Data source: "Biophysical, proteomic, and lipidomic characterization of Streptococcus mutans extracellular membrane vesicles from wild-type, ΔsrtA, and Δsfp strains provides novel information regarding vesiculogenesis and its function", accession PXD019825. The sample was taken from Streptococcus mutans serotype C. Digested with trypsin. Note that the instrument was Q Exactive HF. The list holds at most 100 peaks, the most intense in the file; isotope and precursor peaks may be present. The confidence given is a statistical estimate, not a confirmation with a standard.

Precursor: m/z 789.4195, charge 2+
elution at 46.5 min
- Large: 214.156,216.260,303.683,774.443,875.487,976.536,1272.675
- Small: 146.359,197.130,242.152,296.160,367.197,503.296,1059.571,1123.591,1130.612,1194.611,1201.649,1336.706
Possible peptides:
#1 QIAAAM[+15.9949]TTTAVSGLAR (very likely)
PTMs: oxidation on M6
Theoretical neutral mass: 1576.8243 Da
Error: +0.1 ppm
Bonds covered: 7 of 15
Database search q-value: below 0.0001
Observed mass: 1576.824 Da
Peak assignments: [(214.16, "a2"), (242.15, "b2"), (296.16, "b3-NH3"), (367.20, "b4-NH3"), (503.30, "y5"), (774.44, "y8"), (875.49, "y9"), (976.54, "y10"), (1123.59, "y11"), (1130.61, "y12-CH4SO"), (1194.61, "y12"), (1201.65, "y13-CH4SO"), (1336.71, "y14")]